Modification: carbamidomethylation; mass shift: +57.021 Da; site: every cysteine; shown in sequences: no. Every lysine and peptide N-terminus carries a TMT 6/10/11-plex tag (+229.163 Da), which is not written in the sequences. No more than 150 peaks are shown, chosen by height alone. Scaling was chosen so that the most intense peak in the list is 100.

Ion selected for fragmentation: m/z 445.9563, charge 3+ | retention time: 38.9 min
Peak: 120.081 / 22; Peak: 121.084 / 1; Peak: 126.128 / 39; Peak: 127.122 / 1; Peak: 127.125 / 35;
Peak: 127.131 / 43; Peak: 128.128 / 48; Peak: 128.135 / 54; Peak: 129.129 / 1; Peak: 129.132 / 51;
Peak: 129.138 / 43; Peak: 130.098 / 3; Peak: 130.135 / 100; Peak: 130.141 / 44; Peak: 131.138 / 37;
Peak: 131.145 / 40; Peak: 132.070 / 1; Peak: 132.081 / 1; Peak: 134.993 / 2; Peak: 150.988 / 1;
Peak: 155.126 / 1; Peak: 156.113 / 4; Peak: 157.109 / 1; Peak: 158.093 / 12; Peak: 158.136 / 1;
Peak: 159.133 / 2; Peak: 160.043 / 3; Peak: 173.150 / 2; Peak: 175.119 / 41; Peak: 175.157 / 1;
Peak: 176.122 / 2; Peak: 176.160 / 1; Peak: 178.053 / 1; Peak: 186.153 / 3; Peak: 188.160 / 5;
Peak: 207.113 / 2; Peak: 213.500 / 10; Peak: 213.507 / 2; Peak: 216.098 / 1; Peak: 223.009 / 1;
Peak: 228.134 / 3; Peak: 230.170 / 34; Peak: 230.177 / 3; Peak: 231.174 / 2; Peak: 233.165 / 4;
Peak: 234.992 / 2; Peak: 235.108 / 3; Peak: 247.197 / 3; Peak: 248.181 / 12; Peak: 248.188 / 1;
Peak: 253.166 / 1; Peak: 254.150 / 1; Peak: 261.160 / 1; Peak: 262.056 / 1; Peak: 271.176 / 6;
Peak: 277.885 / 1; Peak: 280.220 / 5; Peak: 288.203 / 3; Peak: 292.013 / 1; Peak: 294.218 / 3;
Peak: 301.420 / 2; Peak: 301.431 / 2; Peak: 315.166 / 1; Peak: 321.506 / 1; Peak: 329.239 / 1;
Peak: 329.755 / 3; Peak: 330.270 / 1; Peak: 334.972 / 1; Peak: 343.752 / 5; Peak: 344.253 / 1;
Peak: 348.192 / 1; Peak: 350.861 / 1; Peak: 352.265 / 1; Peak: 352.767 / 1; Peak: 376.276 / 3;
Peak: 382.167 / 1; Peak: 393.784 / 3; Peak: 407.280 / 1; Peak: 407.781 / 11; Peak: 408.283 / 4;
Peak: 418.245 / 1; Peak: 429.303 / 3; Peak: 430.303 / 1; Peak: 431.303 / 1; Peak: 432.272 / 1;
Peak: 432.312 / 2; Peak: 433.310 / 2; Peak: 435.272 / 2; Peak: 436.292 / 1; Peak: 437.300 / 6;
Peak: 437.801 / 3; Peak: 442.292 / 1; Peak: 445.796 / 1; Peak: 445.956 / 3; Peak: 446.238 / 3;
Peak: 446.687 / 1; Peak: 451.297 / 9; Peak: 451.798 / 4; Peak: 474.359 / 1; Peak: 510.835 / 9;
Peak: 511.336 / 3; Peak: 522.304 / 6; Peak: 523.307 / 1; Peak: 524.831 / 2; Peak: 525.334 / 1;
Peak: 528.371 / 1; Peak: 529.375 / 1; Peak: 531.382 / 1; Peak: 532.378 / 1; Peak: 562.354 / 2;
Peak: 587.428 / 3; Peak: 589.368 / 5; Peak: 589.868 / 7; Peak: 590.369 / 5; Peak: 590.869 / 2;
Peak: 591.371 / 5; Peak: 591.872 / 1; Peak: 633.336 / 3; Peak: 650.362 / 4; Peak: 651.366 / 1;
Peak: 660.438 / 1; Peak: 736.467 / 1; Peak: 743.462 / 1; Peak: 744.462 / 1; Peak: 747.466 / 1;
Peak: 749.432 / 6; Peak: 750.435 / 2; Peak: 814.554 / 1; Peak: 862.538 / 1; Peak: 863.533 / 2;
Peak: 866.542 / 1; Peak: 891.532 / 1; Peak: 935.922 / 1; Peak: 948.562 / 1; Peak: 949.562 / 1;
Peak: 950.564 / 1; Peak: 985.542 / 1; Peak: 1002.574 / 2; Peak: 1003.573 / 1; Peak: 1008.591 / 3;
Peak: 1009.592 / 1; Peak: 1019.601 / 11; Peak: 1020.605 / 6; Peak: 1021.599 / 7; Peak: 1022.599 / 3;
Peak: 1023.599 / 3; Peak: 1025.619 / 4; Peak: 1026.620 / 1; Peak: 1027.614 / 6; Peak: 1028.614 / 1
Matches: {"KVQSFLR": "99%"}
Modifications: only the fixed ones | Chemical formula: C56[13C]8H108N14[15N]2O14 | Calculated mass: 1334.8440 Da | Precursor mass error: +2.3 ppm | Matched intensity: 75% | Bonds covered: 6 of 6 | Protein's organism: Mus musculus | Neutral mass: 1334.847 Da
Identified fragments: y1 = 175.119; y2 = 288.203; y3 = 435.272; y4 = 522.304; y5 = 650.362; y6 = 749.432; b1 = 587.428; b1++ = 294.218; b2++ = 343.752; b3 = 814.554; b3++ = 407.781; b4++ = 451.297; b5++ = 524.831; y1-H2O = 157.109; y1-NH3 = 158.093; y2-NH3 = 271.176; y3-NH3 = 418.245; y5-NH3 = 633.336; b4-H2O++ = 442.292; precursor+++ = 445.956; int VQS = 315.166; int SFL = 348.192; immonium F = 120.081; whole tag = 230.170; tag reporter = 126.128; tag reporter = 127.122; tag reporter = 127.125; tag reporter = 127.131; tag reporter = 128.128; tag reporter = 128.135; tag reporter = 129.129; tag reporter = 129.132; tag reporter = 129.138; tag reporter = 130.135; tag reporter = 130.141; tag reporter = 131.138; tag reporter = 131.145; immonium F iso1 = 121.084; y1 iso1 = 176.122; whole tag iso1 = 231.174; b2++ iso1 = 344.253; b3++ iso1 = 408.283; b4++ iso1 = 451.798; y4 iso1 = 523.307; b5++ iso1 = 525.334; y5 iso1 = 651.366; y6 iso1 = 750.435

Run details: The sample analysed here came from Mus musculus. The proteins underwent trypsin digestion. MS2 spectra: HCD, acquired on Q Exactive HF.